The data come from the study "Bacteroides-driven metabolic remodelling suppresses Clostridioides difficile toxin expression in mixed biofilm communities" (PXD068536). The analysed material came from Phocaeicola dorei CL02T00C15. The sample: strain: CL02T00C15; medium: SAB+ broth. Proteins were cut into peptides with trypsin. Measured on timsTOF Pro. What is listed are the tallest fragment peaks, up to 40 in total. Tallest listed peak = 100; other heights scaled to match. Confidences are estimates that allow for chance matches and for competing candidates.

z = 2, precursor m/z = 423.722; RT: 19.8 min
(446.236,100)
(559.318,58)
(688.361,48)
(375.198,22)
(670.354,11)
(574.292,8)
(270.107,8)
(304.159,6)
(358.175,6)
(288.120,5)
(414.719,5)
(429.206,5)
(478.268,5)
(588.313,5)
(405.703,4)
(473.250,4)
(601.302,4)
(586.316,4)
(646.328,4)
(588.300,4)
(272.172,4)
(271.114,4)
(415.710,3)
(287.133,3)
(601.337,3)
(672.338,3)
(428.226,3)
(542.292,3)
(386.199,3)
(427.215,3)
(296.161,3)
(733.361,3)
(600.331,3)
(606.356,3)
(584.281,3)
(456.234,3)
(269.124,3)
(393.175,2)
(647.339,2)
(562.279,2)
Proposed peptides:
1) GTEIAAER (0.99)
Calculated mass: 845.4243 Da
Share of listed intensity explained: 75%
Protein: Phosphoribosylaminoimidazole-succinocarboxamide synthase (purC, A0A5C6LIW6)
Protein positions: 186-193
Taxon: Phocaeicola dorei
Neutral mass: 845.429 Da
Fragment annotation:
446.236 y4
559.318 y5
688.361 y6
375.198 y3
670.354 y6-18
270.107 b3-18
304.159 y2
358.175 y3-17
288.120 b3
429.206 y4-17
287.133 y2-17
428.226 y4-18
542.292 y5-17
386.199 y7-18^2